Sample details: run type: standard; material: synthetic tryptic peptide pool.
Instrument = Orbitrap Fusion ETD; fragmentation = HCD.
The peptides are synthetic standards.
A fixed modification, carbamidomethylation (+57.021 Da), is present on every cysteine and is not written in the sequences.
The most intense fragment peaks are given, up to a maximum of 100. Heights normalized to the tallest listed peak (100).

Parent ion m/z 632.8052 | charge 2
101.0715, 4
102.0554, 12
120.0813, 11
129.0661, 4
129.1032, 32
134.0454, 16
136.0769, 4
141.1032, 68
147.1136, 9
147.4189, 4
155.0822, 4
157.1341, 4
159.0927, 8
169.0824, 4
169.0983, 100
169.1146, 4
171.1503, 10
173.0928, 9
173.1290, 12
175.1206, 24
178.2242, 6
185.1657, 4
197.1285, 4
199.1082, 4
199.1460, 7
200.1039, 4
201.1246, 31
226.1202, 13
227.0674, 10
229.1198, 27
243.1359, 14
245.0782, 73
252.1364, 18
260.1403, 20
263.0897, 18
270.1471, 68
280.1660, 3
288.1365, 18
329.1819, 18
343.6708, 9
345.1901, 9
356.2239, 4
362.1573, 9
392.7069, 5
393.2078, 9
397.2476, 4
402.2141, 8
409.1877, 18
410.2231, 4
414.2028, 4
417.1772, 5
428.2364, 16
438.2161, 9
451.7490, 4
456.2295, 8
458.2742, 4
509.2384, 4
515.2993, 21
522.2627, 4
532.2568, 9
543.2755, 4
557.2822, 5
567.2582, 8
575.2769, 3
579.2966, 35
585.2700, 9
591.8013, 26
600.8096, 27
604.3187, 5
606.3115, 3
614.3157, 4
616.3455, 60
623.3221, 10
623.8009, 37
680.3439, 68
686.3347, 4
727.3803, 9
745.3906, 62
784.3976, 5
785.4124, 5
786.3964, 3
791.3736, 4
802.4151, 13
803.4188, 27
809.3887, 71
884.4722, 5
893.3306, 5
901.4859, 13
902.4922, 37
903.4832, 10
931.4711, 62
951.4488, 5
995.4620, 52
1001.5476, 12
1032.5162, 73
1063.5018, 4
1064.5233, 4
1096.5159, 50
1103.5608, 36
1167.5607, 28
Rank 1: PATWETGISM[Oxidation]R (99%)
Mods: oxidation on M10 | Formula: C54H85N15O18S | Calculated mass: 1263.5918 Da | Precursor error: +3.2 ppm | Cleavages seen: 8 of 10 | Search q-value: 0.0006 | Neutral mass: 1263.596 Da
Peak annotations: 175.1206 = y1, 409.1877 = y3, 579.2966 = y5, 680.3439 = y6, 809.3887 = y7, 995.4620 = y8, 1096.5159 = y9, 1167.5607 = y10, 169.0983 = b2, 270.1471 = b3, 456.2295 = b4, 585.2700 = b5, 345.1901 = y3-CH4SO, 458.2742 = y4-CH4SO, 515.2993 = y5-CH4SO, 616.3455 = y6-CH4SO, 745.3906 = y7-CH4SO, 791.3736 = y7-H2O, 931.4711 = y8-CH4SO, 1032.5162 = y9-CH4SO, 1103.5608 = y10-CH4SO, 575.2769 = y10-H2O²⁺, 252.1364 = b3-H2O, 438.2161 = b4-H2O, 567.2582 = b5-H2O, 141.1032 = a2, 428.2364 = a4, 557.2822 = a5, 600.8096 = p-CH4SO²⁺, 623.8009 = p-H2O²⁺, 417.1772 = internal-TWE, 102.0554 = imm(E), 159.0927 = imm(W)